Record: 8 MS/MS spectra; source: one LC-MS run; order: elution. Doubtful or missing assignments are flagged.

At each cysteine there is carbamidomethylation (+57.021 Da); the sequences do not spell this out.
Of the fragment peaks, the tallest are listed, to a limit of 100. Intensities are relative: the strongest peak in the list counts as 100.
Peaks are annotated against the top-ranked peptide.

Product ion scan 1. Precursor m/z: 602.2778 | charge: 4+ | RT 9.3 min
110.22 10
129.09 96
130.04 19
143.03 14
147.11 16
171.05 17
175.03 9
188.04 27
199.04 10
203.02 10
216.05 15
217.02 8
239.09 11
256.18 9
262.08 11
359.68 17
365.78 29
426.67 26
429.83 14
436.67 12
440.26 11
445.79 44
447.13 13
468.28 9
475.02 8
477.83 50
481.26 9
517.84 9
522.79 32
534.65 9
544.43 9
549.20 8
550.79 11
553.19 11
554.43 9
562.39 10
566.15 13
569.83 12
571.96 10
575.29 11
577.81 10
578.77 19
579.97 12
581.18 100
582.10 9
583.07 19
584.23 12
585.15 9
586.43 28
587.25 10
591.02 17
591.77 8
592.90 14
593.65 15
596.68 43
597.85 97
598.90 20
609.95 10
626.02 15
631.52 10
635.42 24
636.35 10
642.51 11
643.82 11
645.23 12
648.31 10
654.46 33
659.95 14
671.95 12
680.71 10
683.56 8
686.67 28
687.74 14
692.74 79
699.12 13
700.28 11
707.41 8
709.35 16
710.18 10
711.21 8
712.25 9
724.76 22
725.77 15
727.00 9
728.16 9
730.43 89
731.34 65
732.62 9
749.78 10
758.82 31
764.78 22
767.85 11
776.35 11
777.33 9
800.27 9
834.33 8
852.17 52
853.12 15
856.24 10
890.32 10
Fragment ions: 147.11 = y1 +K, 262.08 = y2 +D, 447.13 = y4 +GK, 730.43 = y7 +PSV, 522.79 = y10++ +GEK, 709.35 = y13++ +EED, 758.82 = y14++ +V, 692.74 = y20+++, 216.05 = b2 +NT, 890.32 = b9, 445.79 = b9++, 129.09 = y1-H2O, 597.85 = precursor-H2O++++
Matches:
  NTDN[+0.9840]GDGSKVEEDGEKPSVGKDK	favoured
  N[+0.9840]TDNGDGSKVEEDGEKPSVGKDK	outside chance
Same sequence; the site is what is uncertain.

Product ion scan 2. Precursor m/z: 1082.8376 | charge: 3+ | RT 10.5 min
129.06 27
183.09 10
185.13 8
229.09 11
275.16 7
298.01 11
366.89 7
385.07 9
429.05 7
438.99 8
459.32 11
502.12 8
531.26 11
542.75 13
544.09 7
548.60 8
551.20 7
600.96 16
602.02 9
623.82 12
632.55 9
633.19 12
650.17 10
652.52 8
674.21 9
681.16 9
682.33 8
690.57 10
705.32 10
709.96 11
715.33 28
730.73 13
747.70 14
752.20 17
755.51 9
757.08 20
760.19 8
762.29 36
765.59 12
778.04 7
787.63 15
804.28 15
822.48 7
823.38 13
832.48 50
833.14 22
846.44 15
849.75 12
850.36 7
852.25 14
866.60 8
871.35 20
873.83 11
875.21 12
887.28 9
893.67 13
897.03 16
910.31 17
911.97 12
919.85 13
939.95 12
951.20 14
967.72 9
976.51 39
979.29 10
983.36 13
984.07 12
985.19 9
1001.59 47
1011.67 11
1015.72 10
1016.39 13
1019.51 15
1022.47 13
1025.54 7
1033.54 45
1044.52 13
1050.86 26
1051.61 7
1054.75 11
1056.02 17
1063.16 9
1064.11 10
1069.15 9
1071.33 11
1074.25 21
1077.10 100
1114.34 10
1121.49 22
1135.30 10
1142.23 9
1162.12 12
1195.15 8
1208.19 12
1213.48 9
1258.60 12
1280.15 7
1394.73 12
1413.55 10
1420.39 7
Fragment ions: 275.16 = y2 +QK, 531.26 = y4 +QQ, 832.48 = y7 +VTT, 1121.49 = y10 +TTS, 849.75 = y16++, 951.20 = y18++ +TT, 1001.59 = y19++ +T, 1135.30 = y21++ +HM, 1280.15 = y24++ +TTS, 429.05 = b4, 976.51 = b19++, 1208.19 = b24++, 1114.34 = b11 or b22++, 1077.10 = precursor-H2O+++
Matches:
  KVSNTASTTSHMTTTNSSN[+0.9840]SSTTSVTTQQQK	uncertain
  KVSNTASTTSHMTTTN[+0.9840]SSNSSTTSVTTQQQK	outside chance
  KVSN[+0.9840]TASTTSHMTTTNSSNSSTTSVTTQQQK	outside chance
Same sequence; the site is what is uncertain.

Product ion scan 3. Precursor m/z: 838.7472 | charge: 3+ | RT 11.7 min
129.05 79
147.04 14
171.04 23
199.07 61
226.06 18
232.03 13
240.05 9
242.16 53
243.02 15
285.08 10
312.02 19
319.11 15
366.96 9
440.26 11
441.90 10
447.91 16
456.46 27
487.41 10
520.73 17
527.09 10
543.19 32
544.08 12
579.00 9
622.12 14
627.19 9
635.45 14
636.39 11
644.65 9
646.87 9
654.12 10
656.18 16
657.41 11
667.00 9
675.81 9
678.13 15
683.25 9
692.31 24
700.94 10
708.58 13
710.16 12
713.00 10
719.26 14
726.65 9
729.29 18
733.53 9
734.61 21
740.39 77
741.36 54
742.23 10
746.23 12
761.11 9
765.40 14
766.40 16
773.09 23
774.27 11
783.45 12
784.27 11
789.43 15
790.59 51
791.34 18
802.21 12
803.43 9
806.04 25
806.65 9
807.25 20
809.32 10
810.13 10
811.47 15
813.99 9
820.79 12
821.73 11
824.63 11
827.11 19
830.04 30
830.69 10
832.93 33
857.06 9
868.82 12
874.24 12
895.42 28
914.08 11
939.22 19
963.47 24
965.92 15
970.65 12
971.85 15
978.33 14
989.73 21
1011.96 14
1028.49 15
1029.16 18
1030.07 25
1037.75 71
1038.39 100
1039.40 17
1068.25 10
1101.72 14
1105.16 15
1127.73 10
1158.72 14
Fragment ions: 232.03 = y2 +GR, 319.11 = y3 +S, 543.19 = y5 +SH, 656.18 = y6 +L, 635.45 = y12++, 809.32 = y16++, 1038.39 = y21++, 199.07 = b2 +VV, 312.02 = b3 +L, 440.26 = b4 +K, 1030.07 = b21++, 171.04 = a2, 895.42 = y18++ or y8-NH3, 1158.72 = y23++ or b12, 832.93 = precursor-H2O+++, 544.08 = y5 M+1
Matches:
  VVLKPTSN[+0.9840]GSSSSGGDQQQLSHSGR	probable
  VVLKPTSNGSSSSGGDQQQLSHSGR isolated at M+1	outside chance
Bond coverage: 10 of 24

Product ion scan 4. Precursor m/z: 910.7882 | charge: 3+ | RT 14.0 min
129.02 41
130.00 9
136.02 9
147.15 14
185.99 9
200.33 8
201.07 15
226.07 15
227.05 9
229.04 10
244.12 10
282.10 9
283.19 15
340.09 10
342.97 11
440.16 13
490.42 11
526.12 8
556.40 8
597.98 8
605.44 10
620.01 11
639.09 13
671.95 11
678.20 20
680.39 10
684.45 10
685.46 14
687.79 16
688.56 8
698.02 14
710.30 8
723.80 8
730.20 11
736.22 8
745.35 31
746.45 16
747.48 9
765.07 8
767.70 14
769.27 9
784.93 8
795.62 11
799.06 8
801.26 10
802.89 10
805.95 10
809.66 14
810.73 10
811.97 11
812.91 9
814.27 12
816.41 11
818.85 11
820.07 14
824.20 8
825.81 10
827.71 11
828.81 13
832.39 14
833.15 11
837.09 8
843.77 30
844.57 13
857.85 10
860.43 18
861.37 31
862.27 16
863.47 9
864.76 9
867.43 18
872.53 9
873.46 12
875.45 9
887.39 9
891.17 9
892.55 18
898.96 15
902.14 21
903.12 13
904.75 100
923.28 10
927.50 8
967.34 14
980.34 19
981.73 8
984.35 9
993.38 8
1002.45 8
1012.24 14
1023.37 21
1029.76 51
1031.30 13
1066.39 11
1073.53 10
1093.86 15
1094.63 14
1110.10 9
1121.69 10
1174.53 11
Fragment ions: 147.15 = y1 +K, 873.46 = y8, 1002.45 = y9 +E, 1073.53 = y10 +A, 1174.53 = y11 +T, 687.79 = y13++ +VT, 809.66 = y15++ +QD, 1029.76 = y19++, 1093.86 = y20++ +K, 843.77 = y23+++ +VED, 201.07 = b2 +EA, 828.81 = b15++, 129.02 = y1-H2O, 736.22 = y14-H2O++, 282.10 = b3-H2O, 745.35 = y7 or y14++, 769.27 = b7 or b14-H2O++, 993.38 = b9-H2O or b18++, 904.75 = precursor-H2O+++
Matches:
  EAVEDKPNQTQDVTTAEKPTLESAK isolated at M+1	secure
Bond coverage: 10 of 24 | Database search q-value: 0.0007 | Organism: Drosophila melanogaster

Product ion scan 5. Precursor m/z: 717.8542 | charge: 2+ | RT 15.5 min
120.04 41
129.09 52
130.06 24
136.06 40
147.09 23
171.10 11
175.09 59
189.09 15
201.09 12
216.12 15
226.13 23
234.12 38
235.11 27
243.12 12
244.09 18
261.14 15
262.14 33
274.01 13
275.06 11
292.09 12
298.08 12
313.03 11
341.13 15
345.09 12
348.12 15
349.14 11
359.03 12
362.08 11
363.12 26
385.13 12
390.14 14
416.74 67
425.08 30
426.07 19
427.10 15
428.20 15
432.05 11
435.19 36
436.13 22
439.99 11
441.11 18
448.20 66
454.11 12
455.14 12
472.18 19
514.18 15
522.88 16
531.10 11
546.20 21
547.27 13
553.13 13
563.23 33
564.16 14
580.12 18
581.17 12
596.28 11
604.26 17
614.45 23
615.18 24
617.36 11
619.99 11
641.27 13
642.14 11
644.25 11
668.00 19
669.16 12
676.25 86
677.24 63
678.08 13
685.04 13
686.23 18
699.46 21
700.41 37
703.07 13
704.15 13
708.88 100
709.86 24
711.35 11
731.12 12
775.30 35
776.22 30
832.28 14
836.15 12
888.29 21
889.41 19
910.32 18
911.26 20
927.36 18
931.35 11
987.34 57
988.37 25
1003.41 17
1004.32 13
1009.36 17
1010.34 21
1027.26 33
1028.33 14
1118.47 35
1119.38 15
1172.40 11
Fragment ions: 147.09 = y1 +K, 261.14 = y2 +N, 348.12 = y3 +S, 435.19 = y4 +S, 563.23 = y5 +Q, 676.25 = y6 +L, 775.30 = y7 +V, 888.29 = y8 +L, 1003.41 = y9 +D, 1118.47 = y10 +N[+0.9840], 189.09 = b2 +TS, 432.05 = b4 +QN[+0.9840], 129.09 = y1-H2O, 244.09 = y2-NH3, 546.20 = y5-NH3, 708.88 = precursor-H2O++, 564.16 = y5 M+1, 1004.32 = y9 M+1, 1119.38 = y10 M+1
Matches:
  TSQN[+0.9840]DLVLQSSNK	probable
  TSQNDLVLQ[+0.9840]SSNK	outside chance
Same sequence; the site is what is uncertain.
Bond coverage: 11 of 12 | Organism: Drosophila melanogaster

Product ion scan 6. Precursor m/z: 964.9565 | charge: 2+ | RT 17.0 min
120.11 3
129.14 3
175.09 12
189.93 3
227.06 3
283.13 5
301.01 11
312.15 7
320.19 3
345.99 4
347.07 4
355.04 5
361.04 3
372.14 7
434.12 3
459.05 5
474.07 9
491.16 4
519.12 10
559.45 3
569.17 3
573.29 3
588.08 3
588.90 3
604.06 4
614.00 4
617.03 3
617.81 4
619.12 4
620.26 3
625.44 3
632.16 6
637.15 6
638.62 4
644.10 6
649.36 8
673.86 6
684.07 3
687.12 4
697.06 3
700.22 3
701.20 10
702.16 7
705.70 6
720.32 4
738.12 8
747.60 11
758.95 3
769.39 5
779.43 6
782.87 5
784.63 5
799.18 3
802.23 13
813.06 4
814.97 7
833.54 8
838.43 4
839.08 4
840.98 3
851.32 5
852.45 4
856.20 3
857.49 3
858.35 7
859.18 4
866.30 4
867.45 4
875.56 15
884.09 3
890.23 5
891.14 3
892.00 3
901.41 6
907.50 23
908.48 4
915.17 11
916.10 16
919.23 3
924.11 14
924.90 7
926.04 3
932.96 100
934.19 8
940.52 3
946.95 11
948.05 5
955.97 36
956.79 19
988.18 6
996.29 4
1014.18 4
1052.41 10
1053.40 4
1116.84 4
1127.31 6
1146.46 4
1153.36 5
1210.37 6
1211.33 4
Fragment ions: 175.09 = y1 +R, 312.15 = y2 +H, 459.05 = y3 +M[+15.9949], 802.23 = y8, 915.17 = y9 +L, 1052.41 = y10 +H, 1153.36 = y11 +T, 649.36 = y13++ +SG, 907.50 = y18++, 301.01 = b3 +N[+0.9840]GQ, 372.14 = b4 +A, 519.12 = b5 +F, 632.16 = b6 +L, 569.17 = y5-H2O, 355.04 = b4-NH3, 996.29 = b10-H2O, 491.16 = a5, 701.20 = y7 or b7-H2O, 955.97 = precursor-H2O++, 1053.40 = y10 M+1
Matches:
  N[+0.9840]GQAFLSGTHLTGGGAM[+15.9949]HR	secure
Bond coverage: 12 of 18 | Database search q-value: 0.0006 | Organism: Drosophila melanogaster

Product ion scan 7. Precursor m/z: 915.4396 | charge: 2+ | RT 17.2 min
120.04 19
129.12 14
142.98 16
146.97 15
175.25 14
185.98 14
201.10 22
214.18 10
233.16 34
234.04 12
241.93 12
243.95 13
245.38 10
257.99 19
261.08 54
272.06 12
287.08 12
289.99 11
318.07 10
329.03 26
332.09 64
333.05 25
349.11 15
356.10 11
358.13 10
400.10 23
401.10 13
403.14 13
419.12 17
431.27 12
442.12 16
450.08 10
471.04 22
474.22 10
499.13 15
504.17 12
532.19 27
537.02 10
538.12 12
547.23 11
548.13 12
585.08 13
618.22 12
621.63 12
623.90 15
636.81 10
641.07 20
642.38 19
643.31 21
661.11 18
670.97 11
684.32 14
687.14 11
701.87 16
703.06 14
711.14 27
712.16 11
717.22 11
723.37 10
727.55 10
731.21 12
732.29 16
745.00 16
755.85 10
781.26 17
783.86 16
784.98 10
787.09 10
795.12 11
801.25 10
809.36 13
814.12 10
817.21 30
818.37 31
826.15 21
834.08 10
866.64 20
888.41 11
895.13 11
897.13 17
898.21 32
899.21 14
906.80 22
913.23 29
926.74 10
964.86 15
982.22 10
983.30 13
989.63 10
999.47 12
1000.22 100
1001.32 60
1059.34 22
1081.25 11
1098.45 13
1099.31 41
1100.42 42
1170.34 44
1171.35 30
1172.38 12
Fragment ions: 146.97 = y1 +K, 349.11 = y3 +TT, 450.08 = y4 +T, 537.02 = y5 +S, 711.14 = y7 +SS, 826.15 = y8 +N[+0.9840], 913.23 = y9 +S, 1000.22 = y10 +S, 1099.31 = y11 +V, 1170.34 = y12 +A, 261.08 = b2 +LF, 332.09 = b3 +A, 403.14 = b4 +A, 532.19 = b5 +E, 731.21 = b7 +QA, 982.22 = y10-H2O, 233.16 = a2, 120.04 = imm(F), 712.16 = y7 M+1, 1001.32 = y10 M+1, 1171.35 = y12 M+1
Matches:
  LFAAEQAVSSN[+0.9840]SSSTTTK	probable
Bond coverage: 14 of 17 | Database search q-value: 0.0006 | Organism: Drosophila melanogaster

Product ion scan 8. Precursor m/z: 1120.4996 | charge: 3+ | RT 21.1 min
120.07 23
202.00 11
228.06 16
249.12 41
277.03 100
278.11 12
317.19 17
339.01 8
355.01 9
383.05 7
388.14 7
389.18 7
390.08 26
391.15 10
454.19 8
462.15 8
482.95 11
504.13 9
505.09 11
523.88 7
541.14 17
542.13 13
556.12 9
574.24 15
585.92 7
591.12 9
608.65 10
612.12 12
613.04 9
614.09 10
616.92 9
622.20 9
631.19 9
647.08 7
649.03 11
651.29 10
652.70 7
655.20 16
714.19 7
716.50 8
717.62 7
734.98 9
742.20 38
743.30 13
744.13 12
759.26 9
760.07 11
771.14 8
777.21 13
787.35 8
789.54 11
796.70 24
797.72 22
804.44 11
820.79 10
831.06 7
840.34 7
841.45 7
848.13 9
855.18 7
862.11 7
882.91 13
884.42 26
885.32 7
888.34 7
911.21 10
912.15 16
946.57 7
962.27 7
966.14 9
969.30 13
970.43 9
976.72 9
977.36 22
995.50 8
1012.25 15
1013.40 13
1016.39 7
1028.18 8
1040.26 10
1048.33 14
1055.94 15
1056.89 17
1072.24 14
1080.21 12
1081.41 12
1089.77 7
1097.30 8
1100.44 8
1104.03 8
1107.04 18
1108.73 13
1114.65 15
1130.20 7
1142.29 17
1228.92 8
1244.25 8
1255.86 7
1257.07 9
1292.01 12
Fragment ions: 317.19 = y3 +GLK, 454.19 = y4 +H, 541.14 = y5 +S, 655.20 = y6 +N, 742.20 = y7 +S, 969.30 = y9 +NI, 1100.44 = y10 +M, 977.36 = y19++, 1056.89 = y21++ +SA, 1107.04 = y22++ +T, 1292.01 = y27++, 277.03 = b2 +FE, 390.08 = b3 +L, 504.13 = b4 +N, 591.12 = b5 +S, 777.21 = b7 +GE, 962.27 = b10 +AGG, 631.19 = b6-NH3, 759.26 = b7-H2O, 888.34 = b9-NH3, 249.12 = a2, 1114.65 = precursor-H2O+++, 743.30 = y7 M+1, 970.43 = y9 M+1
Matches:
  FELNSGEAGGNATSAMTN[+0.9840]SSTSGSMNISNSHGLK	outside chance
  FELNSGEAGGNATSAMTNSSTSGSMNISNSHGLK isolated at M+1	outside chance
  FELNSGEAGGN[+0.9840]ATSAMTNSSTSGSMNISNSHGLK	outside chance
  FELNSGEAGGNATSAMTNSSTSGSMN[+0.9840]ISNSHGLK	outside chance
Deamidation and a 13C precursor both add about 1 Da.
Organism: Drosophila melanogaster

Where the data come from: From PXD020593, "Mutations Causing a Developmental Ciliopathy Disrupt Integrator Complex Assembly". The study's record names Drosophila melanogaster and Homo sapiens. Sample details: strain: S2. Protease: trypsin. Instrument for these spectra: Orbitrap Fusion. Expect fragment mass errors of up to 0.5 m/z.